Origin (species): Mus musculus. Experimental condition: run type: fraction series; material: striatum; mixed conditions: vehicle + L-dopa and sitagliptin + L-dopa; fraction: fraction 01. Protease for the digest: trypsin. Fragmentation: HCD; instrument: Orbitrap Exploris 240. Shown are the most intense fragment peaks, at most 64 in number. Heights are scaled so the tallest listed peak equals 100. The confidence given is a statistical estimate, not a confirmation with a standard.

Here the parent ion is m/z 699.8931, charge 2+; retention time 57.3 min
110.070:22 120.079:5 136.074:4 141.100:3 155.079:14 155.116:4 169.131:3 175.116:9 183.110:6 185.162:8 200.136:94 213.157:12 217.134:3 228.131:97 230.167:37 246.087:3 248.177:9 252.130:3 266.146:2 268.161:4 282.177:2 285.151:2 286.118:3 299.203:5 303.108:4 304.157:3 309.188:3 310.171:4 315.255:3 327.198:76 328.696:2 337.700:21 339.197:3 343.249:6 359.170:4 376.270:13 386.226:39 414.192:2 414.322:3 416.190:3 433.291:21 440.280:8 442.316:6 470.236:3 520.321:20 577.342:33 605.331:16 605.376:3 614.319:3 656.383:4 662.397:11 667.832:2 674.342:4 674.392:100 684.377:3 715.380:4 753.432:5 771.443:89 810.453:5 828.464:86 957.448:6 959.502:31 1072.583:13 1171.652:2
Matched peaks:
376.270,y1
433.291,y2
520.321,y3
577.342,y4
674.392,y5
771.443,y6
386.226,y6++
828.464,y7
959.502,y8
1072.583,y9
1171.652,y10
228.131,b2
327.198,b3
440.280,b4
656.383,y5-H2O
753.432,y6-H2O
810.453,y7-H2O
309.188,b3-H2O
310.171,b3-NH3
200.136,a2
299.203,a3
155.079,int(GP)
185.162,int(IV-CO)
213.157,int(IV)
252.130,int(GPP)
286.118,int(MGP)
230.167,whole tag
Assignment: NIVLMGPPGSGK(tmt) (almost certain, 99%)
Modified residues: a TMT 6/10/11-plex tag on K12 | Formula: C59[13C]4H108N15[15N]O17S | Theoretical neutral mass: 1397.7904 Da | Precursor error: -13.4 ppm | Share of listed intensity explained: 81% | Backbone bonds with an ion: 10 of 11 | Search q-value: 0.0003 | Source protein: Threonine synthase-like 1 (Thnsl1, Q8BH55) | Residues: 57-68 | Species: Mus musculus | Precursor neutral mass: 1397.772 Da | Order taken from the database: N1-I2